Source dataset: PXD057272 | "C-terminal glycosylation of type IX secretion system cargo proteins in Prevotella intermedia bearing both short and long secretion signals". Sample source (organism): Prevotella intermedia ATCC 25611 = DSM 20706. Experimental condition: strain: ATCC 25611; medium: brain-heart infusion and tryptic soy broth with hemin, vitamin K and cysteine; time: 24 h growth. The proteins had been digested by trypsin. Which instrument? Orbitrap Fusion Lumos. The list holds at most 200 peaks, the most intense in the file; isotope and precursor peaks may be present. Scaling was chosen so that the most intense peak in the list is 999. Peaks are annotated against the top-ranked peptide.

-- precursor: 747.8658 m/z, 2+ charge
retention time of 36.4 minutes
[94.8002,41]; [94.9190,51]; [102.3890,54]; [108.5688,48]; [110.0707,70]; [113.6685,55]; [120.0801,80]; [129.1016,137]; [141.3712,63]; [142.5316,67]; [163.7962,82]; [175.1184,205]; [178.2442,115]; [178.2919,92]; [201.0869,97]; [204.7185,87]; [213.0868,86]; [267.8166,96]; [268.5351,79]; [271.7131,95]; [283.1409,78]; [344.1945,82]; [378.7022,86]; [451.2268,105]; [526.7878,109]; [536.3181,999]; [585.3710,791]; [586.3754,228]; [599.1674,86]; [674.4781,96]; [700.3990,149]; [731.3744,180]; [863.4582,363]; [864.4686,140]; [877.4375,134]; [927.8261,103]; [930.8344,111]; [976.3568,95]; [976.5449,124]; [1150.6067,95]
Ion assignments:
- 175.1184: y1
- 585.3710: y5
- 700.3990: y6
- 863.4582: y7
- 976.5449: y8
- 201.0869: b2
- 586.3754: y5 isotope
- 864.4686: y7 isotope
ID: AENGM(+15.99)IYDPVTIR
Confidence in the match: 0.99
Calculated monoisotopic mass: 1493.7184 Da | Mass error: -0.9 ppm | Share of listed intensity explained: 36% | Cleavages seen: 6 of 12 | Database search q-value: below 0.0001 | Observed mass: 1493.717 Da